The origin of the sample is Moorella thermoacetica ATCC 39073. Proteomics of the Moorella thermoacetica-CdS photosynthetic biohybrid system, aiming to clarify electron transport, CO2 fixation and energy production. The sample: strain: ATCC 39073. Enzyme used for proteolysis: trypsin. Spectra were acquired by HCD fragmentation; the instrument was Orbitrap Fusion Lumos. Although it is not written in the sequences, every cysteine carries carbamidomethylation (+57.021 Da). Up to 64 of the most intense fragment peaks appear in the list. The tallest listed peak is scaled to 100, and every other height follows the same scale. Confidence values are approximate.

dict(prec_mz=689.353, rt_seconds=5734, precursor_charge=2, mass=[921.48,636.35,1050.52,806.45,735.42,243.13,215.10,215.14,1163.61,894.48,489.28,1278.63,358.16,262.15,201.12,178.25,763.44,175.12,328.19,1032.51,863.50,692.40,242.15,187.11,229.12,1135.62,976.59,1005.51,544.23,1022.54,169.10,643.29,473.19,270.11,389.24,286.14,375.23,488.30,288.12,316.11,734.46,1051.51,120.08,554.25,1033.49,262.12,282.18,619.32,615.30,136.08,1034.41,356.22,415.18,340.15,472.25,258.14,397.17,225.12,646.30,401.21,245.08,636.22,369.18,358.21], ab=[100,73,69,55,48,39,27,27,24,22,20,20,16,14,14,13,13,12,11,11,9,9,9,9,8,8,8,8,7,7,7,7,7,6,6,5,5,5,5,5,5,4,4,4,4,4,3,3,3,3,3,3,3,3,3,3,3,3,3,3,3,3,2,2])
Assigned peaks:
- y1, 175.12
- y2, 262.15
- y3, 375.23
- y4, 489.28
- y5, 636.35
- y6, 735.42
- y7, 806.45
- y8, 921.48
- y9, 1050.52
- y10, 1163.61
- y11, 1278.63
- b2, 215.10
- b3, 328.19
- b6, 643.29
- y3-NH3, 358.21
- y4-NH3, 472.25
- y5-NH3, 619.32
- y9-H2O, 1032.51
- y9-NH3, 1033.49
- b5-H2O, 554.25
- a2, 187.11
- a6, 615.30
- int(IS), 201.12
- int(DL), 229.12
- int(ED), 245.08
- int(FN), 262.12
- int(DAV), 286.14
- int(EDA), 316.11
- int(DLE-H2O), 340.15
- int(DLE), 358.16
- int(EDAV), 415.18
- int(DLED), 473.19
- imm(F), 120.08
Ranking: {"VDLEDAVFNISR": "99%"}
Calculated monoisotopic mass: 1376.6936 Da; Measured neutral mass: 1376.691 Da
Probable second peptide in the scan: LELQMAGFVLEK (2+, m/z 689.38): b2 243.13, b3 356.22, y3 389.24, y6 692.40, y7 763.44, y8 894.48, y9 1022.54, y10 1135.62